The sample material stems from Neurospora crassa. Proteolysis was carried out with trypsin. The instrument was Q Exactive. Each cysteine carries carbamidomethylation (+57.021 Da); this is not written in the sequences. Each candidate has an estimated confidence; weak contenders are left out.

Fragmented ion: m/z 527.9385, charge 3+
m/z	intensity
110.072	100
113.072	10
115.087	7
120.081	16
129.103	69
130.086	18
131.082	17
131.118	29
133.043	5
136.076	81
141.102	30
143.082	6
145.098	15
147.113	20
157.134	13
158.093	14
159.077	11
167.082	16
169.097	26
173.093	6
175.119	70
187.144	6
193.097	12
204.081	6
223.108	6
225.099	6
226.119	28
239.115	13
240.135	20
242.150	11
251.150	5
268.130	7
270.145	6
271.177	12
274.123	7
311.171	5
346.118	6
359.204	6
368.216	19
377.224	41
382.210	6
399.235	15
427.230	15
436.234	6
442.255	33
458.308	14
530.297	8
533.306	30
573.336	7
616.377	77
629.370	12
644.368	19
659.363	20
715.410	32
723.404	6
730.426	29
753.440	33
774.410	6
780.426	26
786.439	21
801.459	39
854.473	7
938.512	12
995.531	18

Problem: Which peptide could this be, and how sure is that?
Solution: LCANQGHATVQINR
Probability: 99%

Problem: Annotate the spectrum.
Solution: 110.072 -> imm. H, 133.043 -> imm. C(cam), 158.093 -> y1-NH3, 175.119 -> y1, 274.123 -> b2, 346.118 -> CAN internal, 530.297 -> y4, 629.370 -> y5, 730.426 -> y6, 801.459 -> y7, 938.512 -> y8, 995.531 -> y9